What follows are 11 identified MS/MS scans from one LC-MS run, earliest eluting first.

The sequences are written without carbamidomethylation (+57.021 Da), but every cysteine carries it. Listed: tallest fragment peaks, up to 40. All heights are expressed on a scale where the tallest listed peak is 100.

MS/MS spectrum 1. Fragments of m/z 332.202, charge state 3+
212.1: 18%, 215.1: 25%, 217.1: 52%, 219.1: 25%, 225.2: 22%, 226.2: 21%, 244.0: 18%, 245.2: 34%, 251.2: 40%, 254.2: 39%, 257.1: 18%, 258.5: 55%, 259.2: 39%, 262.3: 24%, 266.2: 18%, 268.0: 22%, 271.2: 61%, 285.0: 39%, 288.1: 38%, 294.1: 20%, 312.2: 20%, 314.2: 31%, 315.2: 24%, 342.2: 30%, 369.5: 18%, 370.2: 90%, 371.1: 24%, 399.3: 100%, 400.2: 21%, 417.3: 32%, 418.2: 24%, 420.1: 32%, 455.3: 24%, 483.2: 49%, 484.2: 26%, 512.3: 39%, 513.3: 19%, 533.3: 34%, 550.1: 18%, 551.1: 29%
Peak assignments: [(257.1, "y(4) 2+"), (271.2, "b(2)"), (294.1, "y(2)-H2O or y(7) 3+"), (312.2, "y(2)"), (342.2, "a(3) or b(6) 2+"), (370.2, "b(3)"), (371.1, "b(3) isotope"), (399.3, "y(3)"), (400.2, "y(3) isotope"), (483.2, "b(4)"), (512.3, "y(4)")]
Match: NRVILSHR (almost certain, 99%)

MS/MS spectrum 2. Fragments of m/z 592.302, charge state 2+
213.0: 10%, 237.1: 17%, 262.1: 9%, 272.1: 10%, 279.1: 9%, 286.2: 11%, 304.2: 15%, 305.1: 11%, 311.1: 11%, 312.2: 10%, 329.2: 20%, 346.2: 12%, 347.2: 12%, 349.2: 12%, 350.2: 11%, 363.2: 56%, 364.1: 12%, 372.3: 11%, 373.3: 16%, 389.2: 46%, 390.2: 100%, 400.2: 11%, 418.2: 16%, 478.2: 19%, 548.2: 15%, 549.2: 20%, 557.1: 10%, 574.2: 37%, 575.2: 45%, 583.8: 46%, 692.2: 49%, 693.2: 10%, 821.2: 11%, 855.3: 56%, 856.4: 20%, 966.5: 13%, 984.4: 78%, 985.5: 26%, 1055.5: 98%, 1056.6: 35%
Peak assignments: [(262.1, "y(2)"), (311.1, "b(3)-H2O"), (329.2, "b(3)"), (346.2, "y(3)-NH3"), (363.2, "y(3)"), (364.1, "y(3) isotope"), (478.2, "y(4)"), (583.8, "precursor-H2O 2+"), (692.2, "y(6)"), (693.2, "y(6) isotope"), (855.3, "y(7)"), (856.4, "y(7) isotope"), (966.5, "y(8)-H2O"), (984.4, "y(8)"), (985.5, "y(8) isotope"), (1055.5, "y(9)"), (1056.6, "y(9) isotope")]
Match: KAEYTIDTSR (almost certain, 99%)

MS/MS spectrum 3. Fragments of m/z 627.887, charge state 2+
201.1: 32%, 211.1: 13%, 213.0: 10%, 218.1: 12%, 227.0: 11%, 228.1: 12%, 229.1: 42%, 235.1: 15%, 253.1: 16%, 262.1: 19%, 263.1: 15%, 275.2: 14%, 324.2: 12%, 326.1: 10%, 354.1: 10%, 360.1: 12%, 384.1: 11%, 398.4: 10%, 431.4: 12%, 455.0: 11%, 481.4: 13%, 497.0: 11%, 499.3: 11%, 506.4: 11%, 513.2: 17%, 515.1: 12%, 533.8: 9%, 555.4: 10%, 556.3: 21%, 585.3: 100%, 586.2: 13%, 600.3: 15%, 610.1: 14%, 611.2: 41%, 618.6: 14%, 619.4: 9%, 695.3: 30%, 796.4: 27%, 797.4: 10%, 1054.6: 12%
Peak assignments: [(201.1, "a(2)"), (211.1, "b(2)-H2O"), (229.1, "b(2)"), (275.2, "y(2)"), (556.3, "b(5)"), (796.4, "y(7)"), (797.4, "y(7) isotope")]
Match: VEETPLIVVKK (almost certain, 98%)

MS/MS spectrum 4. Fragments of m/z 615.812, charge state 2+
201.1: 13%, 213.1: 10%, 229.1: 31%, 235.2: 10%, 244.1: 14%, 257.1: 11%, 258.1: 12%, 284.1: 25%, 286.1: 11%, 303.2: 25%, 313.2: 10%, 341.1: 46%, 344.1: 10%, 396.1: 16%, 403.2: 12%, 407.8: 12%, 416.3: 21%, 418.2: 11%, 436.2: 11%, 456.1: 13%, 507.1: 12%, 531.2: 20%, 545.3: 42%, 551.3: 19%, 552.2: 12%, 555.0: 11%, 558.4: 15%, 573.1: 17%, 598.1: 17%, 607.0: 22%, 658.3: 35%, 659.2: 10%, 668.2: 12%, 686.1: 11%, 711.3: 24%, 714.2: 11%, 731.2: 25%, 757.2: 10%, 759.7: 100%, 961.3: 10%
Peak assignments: [(284.1, "b(3)"), (303.2, "y(2)"), (313.2, "a(4)"), (341.1, "b(4)"), (416.3, "y(3)"), (545.3, "y(4)"), (573.1, "b(6)"), (607.0, "precursor-H2O 2+"), (658.3, "y(5) or a(7)"), (668.2, "b(7)-H2O")]
Match: [-17.0265]-QDGGMTLELKR (almost certain, 99%)

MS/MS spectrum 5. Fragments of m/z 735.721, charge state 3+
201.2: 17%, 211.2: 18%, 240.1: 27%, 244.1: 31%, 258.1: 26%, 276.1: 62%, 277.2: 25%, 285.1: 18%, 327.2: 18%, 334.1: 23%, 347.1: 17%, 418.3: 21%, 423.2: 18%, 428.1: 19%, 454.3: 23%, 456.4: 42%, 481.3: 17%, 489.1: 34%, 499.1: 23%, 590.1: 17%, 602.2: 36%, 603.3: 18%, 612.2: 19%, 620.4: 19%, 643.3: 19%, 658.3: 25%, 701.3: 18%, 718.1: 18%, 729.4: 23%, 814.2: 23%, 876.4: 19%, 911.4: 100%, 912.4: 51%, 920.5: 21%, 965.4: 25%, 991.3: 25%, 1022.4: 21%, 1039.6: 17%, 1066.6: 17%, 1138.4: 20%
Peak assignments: [(258.1, "y(2)-H2O"), (276.1, "y(2)"), (285.1, "b(4)-H2O"), (347.1, "y(3)"), (418.3, "y(4)"), (456.4, "y(9) 2+"), (489.1, "y(5)"), (499.1, "b(6)-H2O"), (602.2, "y(6)"), (603.3, "y(6) isotope"), (612.2, "b(7)-H2O"), (701.3, "y(7)"), (814.2, "y(8)"), (911.4, "y(9)"), (912.4, "y(9) isotope"), (965.4, "b(21) 2+"), (1022.4, "y(10)-NH3"), (1039.6, "y(10)")]
Match: ASGSLTISGSSAM[+15.9949]QPLVLAAAEK (highly likely, 90%)

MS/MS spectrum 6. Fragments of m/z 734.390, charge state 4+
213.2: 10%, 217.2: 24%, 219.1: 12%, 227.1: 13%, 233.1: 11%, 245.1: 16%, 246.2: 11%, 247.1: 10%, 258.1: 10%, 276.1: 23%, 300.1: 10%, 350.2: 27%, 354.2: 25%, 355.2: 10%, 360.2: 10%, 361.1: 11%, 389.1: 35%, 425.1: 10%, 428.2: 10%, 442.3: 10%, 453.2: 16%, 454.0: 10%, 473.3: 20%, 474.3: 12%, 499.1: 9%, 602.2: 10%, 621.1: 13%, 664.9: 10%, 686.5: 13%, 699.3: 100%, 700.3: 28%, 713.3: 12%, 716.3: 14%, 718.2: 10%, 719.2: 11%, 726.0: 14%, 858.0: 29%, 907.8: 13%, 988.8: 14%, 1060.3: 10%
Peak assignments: [(217.2, "b(2)"), (227.1, "b(4) 2+"), (350.2, "y(6) 2+"), (354.2, "b(3)"), (360.2, "y(3)"), (425.1, "a(4)"), (453.2, "b(4)"), (473.3, "y(4)"), (602.2, "y(5)"), (699.3, "y(6)"), (700.3, "y(6) isotope"), (713.3, "b(6)")]
Match: TDHVLFIAAGAFHMAKPSDLIPELQGR (highly likely, 90%)

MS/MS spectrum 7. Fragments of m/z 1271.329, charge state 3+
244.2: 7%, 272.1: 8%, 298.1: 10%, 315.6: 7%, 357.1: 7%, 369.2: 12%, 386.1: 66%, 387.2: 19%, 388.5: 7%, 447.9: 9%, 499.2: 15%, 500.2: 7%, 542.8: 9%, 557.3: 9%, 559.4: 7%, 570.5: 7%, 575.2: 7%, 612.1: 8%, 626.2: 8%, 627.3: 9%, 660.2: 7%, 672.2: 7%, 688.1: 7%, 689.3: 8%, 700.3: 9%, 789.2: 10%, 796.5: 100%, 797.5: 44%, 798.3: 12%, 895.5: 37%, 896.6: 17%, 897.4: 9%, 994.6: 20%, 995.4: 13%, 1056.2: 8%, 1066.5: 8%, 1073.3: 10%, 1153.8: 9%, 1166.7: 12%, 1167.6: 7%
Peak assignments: [(272.1, "y(2)-NH3"), (369.2, "y(3)-NH3"), (386.1, "y(3)"), (387.2, "y(3) isotope"), (499.2, "y(4)"), (575.2, "b(6)"), (660.2, "a(7)"), (688.1, "b(7)"), (789.2, "b(8)"), (796.5, "y(7)"), (797.5, "y(7) isotope"), (895.5, "y(8)"), (896.6, "y(8) isotope"), (994.6, "y(9)"), (995.4, "y(9) isotope"), (1073.3, "b(11)"), (1166.7, "y(11)"), (1167.6, "y(11) isotope")]
Match: AMEDAGLTGQVLSSRPTGVFVAAGNTDTAVVPSLIPNR (highly likely, 90%)

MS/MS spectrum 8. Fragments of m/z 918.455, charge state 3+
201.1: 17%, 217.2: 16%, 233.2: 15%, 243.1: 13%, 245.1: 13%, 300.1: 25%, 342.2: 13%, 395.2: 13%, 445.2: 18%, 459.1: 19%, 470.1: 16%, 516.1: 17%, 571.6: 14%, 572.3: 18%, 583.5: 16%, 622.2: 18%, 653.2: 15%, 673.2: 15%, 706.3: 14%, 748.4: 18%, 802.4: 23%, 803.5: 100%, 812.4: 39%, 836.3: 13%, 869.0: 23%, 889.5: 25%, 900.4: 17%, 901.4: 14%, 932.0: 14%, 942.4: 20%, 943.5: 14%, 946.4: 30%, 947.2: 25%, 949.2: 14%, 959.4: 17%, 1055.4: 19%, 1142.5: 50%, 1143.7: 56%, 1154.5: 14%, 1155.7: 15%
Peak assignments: [(217.2, "b(2)"), (395.2, "y(3)"), (445.2, "y(8) 2+"), (459.1, "b(4)"), (622.2, "y(5) or b(5)"), (836.3, "b(7)"), (889.5, "y(8)"), (946.4, "y(9)"), (949.2, "b(8)"), (959.4, "y(18) 2+"), (1142.5, "y(11)")]
Match: SENQYDVIMVDSTEPVGPAVNLFTK (highly likely, 90%)

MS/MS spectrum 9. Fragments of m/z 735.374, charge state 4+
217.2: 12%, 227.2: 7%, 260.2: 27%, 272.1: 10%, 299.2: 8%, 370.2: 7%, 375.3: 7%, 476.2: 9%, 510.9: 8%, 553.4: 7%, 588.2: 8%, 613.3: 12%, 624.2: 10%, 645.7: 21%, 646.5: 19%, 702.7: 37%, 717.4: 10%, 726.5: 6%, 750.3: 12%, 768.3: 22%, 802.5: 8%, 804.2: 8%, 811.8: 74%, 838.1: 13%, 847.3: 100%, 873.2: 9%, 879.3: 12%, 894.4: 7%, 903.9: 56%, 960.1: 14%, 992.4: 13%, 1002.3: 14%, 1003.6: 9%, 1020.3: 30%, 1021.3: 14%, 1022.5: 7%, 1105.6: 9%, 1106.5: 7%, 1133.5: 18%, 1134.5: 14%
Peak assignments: [(260.2, "y(2)"), (370.2, "b(4)"), (375.3, "y(3)"), (476.2, "y(4)"), (510.9, "b(10) 2+"), (553.4, "y(9) 2+"), (588.2, "b(6)"), (613.3, "y(5)"), (645.7, "y(11) 2+"), (702.7, "b(14) 2+"), (750.3, "y(6)"), (768.3, "b(15) 2+ or y(13) 2+"), (802.5, "y(14)-H2O 2+"), (804.2, "b(8)"), (811.8, "y(14) 2+"), (847.3, "y(15) 2+"), (873.2, "b(9)-H2O"), (879.3, "y(7)"), (903.9, "y(16) 2+"), (960.1, "y(17) 2+"), (992.4, "y(8)"), (1002.3, "b(10)-H2O"), (1020.3, "b(10)"), (1021.3, "b(10) isotope"), (1105.6, "y(9)"), (1106.5, "y(9) isotope"), (1133.5, "b(11)"), (1134.5, "b(11) isotope")]
Match: IGAQSMSESEIIASMLGQLIEHHTDLK (almost certain, 99%)

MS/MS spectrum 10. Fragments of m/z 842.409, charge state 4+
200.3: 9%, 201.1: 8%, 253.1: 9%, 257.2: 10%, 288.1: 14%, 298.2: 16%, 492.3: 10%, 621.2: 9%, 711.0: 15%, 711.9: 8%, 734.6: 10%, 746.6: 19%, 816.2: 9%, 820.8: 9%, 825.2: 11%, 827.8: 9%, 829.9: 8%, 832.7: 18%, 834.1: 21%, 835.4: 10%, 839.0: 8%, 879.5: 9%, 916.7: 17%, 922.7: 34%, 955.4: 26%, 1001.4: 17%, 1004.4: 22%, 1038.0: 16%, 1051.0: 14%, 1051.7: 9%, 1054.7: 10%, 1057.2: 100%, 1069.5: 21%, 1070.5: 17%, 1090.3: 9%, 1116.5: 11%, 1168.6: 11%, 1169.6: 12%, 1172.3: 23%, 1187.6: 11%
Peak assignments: [(200.3, "b(2)"), (257.2, "b(3)"), (492.3, "y(4)"), (621.2, "y(5)"), (711.0, "y(12) 2+"), (734.6, "y(6)"), (746.6, "y(13) 2+"), (832.7, "y(15) 2+"), (835.4, "y(7)"), (839.0, "b(24)-H2O 3+"), (879.5, "y(24) 3+"), (922.7, "y(8)"), (1054.7, "y(19) 2+"), (1069.5, "y(9)"), (1070.5, "y(9) isotope"), (1090.3, "y(20) 2+"), (1168.6, "y(10)")]
Match: AQGTFVQGVHYASELDGDAHDVFSTLEAVFR (almost certain, 99%)

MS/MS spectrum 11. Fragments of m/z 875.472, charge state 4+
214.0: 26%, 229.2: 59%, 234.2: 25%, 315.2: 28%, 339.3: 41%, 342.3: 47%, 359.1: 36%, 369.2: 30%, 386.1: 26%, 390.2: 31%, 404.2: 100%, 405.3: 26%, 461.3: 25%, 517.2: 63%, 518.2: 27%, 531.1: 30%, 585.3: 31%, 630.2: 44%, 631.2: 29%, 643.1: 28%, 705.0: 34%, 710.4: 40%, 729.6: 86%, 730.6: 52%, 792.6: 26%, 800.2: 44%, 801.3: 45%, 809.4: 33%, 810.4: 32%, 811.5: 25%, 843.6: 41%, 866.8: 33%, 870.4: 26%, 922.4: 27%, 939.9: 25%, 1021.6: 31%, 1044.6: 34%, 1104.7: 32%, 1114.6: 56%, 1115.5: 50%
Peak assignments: [(214.0, "b(2)"), (386.1, "y(4)-H2O"), (404.2, "y(4)"), (405.3, "y(4) isotope"), (517.2, "y(5)"), (518.2, "y(5) isotope"), (710.4, "b(7)"), (729.6, "y(7)"), (730.6, "y(7) isotope"), (809.4, "b(8)"), (922.4, "b(9)"), (1114.6, "y(11)"), (1115.5, "y(11) isotope")]
Match: VNPIQSAVISTGSFIADNPFNVIADQAVLIGTAR (highly likely, 90%)

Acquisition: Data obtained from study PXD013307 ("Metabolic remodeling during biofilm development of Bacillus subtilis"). Source organism: Bacillus subtilis subsp. subtilis NCIB 3610 = ATCC 6051 = DSM 10. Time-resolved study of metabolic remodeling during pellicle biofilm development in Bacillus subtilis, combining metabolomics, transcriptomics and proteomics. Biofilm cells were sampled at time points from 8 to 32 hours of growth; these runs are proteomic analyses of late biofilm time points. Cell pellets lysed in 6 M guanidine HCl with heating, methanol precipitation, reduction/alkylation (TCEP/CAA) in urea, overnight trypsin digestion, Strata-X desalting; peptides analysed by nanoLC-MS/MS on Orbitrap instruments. The proteins had been digested by trypsin. Fragmentation technique: HCD. Low-resolution MS/MS; allow 0.5 m/z on fragment masses.